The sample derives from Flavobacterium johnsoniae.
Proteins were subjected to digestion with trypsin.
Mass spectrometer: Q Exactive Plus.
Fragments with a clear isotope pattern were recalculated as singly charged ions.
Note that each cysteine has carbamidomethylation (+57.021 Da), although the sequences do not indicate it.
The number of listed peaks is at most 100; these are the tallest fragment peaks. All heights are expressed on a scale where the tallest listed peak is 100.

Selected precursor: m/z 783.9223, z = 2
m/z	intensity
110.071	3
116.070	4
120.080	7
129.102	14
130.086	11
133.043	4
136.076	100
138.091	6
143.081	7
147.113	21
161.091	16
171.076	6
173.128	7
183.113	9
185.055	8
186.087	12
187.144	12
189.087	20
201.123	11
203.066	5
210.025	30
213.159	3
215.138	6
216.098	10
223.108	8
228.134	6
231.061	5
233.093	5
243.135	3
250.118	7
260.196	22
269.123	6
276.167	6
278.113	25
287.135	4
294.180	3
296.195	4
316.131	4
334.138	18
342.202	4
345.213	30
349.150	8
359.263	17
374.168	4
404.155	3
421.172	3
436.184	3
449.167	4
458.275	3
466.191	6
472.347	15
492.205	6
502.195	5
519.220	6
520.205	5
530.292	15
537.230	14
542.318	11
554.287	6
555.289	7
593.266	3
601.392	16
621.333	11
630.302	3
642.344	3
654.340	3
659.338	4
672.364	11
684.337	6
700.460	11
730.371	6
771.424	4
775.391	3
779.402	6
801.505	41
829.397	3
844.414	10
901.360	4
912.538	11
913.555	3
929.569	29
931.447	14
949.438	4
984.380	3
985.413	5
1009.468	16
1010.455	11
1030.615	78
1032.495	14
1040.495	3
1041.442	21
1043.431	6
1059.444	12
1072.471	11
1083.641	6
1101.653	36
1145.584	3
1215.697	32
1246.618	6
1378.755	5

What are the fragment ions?
147.113: y1 +K, 260.196: y2 +L, 359.263: y3 +V, 472.347: y4 +I, 601.392: y5 +E, 700.460: y6 +V, 801.505: y7 +T, 929.569: y8 +Q, 1030.615: y9 +T, 1101.653: y10 +A, 1215.697: y11 +N, 1378.755: y12 +Y, 189.087: b2 +TS, 466.191: b4 +YN, 537.230: b5 +A, 129.102: y1-H2O, 130.086: y1-NH3, 912.538: y8-NH3, 1083.641: y10-H2O, 542.318: y10-H2O++, 171.076: b2-H2O, 334.138: b3-H2O, 449.167: b4-NH3, 519.220: b5-H2O, 520.205: b5-NH3, 949.438: b9-NH3, 161.091: a2, 173.128: int(TV-CO), 183.113: int(TV-H2O), 186.087: int(NA), 201.123: int(TV), 213.159: int(IV), 215.138: int(EI-CO), 243.135: int(EI), 250.118: int(YN-CO), 269.123: int(NAT-H2O), 278.113: int(YN), 287.135: int(NAT), 342.202: int(VEI), 349.150: int(YNA), 436.184: int(SYNA), 136.076: imm Y

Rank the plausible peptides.
TSYNATQTVEIVLK, 99%

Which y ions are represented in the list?
y1, y2, y3, y4, y5, y6, y7, y8, y9, y10, y11 and y12.

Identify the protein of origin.
DUF541 domain-containing protein (SAMN05444388_11433, A0A1M6XYU0), residues 101 to 114.